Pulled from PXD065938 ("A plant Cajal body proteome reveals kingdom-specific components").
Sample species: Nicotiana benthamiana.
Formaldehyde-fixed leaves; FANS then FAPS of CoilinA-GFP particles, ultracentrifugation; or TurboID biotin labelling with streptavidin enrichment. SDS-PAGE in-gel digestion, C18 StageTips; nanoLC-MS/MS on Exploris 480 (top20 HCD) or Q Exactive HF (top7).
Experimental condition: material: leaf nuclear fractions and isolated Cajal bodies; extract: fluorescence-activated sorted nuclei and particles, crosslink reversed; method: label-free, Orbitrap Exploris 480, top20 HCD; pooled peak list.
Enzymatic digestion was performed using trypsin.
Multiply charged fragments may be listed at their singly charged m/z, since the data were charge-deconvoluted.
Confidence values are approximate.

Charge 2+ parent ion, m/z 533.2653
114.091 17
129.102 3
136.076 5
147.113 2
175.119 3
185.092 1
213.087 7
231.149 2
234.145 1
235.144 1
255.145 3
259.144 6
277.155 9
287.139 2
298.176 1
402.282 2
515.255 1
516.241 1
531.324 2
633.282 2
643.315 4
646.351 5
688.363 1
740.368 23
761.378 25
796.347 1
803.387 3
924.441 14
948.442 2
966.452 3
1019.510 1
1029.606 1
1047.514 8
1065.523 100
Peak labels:
ion	m/z
y1	147.113
y3	402.282
y4	531.324
y5	646.351
y6	761.378
y7	924.441
y1-H2O	129.102
b2-H2O	287.139
a1	114.091
a2	277.155
prec	1065.523
immonium Y	136.076
Interpretation: (+42.01)-VYDDEVRK (confidence 0.75); something else (confidence 0.25)